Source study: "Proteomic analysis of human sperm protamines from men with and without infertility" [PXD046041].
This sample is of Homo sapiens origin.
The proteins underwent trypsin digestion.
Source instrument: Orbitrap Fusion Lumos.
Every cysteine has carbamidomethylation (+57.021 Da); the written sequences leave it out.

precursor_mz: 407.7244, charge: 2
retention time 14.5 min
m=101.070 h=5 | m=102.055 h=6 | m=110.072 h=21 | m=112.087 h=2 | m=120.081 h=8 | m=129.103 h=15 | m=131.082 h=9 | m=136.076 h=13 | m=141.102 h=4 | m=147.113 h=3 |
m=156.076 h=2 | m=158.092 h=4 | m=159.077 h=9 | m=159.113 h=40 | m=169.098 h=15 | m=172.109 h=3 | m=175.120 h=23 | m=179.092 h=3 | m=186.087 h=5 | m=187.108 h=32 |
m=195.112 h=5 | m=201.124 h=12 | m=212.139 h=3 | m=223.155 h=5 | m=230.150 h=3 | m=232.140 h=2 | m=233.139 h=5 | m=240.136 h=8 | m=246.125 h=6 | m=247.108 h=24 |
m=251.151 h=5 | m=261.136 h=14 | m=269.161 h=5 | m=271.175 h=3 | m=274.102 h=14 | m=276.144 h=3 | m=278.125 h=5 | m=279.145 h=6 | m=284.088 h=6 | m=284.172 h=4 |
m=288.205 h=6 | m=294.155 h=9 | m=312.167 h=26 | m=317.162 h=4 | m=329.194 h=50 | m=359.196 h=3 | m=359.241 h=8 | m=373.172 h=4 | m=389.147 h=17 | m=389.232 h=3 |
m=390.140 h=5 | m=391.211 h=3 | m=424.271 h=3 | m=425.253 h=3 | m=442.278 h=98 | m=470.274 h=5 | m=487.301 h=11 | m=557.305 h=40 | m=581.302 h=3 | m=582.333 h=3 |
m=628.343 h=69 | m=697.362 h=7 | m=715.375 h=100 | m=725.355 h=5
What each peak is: 715.38 -> y7 | 442.28 -> y4 | 628.34 -> y6 | 329.19 -> y3 | 159.11 -> a2 | 557.31 -> y5 | 187.11 -> b2 | 312.17 -> y3-NH3 | 175.12 -> y1 | 169.10 -> b2-H2O | 274.10 -> internal SAD | 131.08 -> internal SA-CO | 159.08 -> internal SA | 240.14 -> b3-H2O | 697.36 -> y7-H2O | 158.09 -> y1-NH3 | 373.17 -> b4 | 230.15 -> a3 | 424.27 -> y4-H2O | 425.25 -> y4-NH3 | 232.14 -> y2 | 112.09 -> immonium R-NH3
Matches: {"VSADLPGR": "strong, 95%"}
PTMs: none; Error: -0.3 ppm; Intensity explained: 67%; Bond coverage: 7 of 7; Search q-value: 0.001; Residues the ladder does not order: none